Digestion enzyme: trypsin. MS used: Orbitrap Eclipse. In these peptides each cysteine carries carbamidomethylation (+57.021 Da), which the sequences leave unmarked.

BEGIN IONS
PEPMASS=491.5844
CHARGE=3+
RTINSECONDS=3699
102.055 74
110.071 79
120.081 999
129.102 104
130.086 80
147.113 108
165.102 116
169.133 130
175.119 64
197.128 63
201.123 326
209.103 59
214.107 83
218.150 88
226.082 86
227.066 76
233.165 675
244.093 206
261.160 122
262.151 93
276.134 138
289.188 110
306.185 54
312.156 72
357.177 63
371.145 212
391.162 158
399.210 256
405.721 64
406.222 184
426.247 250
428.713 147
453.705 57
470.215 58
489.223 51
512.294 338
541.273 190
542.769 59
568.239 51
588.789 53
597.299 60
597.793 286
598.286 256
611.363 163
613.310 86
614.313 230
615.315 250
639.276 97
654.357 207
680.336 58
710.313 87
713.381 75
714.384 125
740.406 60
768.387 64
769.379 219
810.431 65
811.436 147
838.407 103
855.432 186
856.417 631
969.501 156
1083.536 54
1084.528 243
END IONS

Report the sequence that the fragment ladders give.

Precursor neutral mass is 1471.731 Da (m/z 491.5844, charge state 3+).

Here is the y series, read from the C-terminus and starting from water plus a proton (19.018):
y1 147.113: +128.095 = K
y2 218.150: +71.037 = A
y3 289.188: +71.038 = A
y4 426.247: +137.059 = H
y5 541.273: +115.026 = D
y6 654.357: +113.084 = L/I
y7 769.379: +115.022 = maybe D
y8 856.417: +87.038 = S
y9 969.501: +113.084 = L/I
y10 1084.528: +115.027 = D
Subtract the last y ion from the whole peptide (MH+): 388.21 = a gap (residues unknown)

Reading, N- to C-terminus: <gap 388.21>DLS<gap 115.022>LDHAAK (unresolved stretches are given as masses). L stands for leucine or isoleucine, which have the same mass.

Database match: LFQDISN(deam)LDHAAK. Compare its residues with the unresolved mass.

The gap of 388.21 is LFQ, calculated 388.211.
The gap of 115.022 is N(deam), calculated 115.027.
Whole peptide: calculated 1471.731 Da, measured 1471.731.

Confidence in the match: confident, 99%
Fragment ions:
120.081 → imm. F
233.165 → a2
856.417 → y8
201.123 → y2-NH3
597.793 → y11-H2O²⁺
598.286 → y11-NH3²⁺
426.247 → y4
1084.528 → y10
769.379 → y7
654.357 → y6
244.093 → int QD
541.273 → y5
391.162 → int FQD
969.501 → y9
428.713 → y8²⁺
276.134 → int FQ
261.160 → b2
289.188 → y3
147.113 → y1
129.102 → y1-H2O
838.407 → y8-H2O
218.150 → y2
130.086 → y1-NH3
110.071 → imm. H
357.177 → int QDI
542.769 → y10²⁺
209.103 → int HA
680.336 → y12²⁺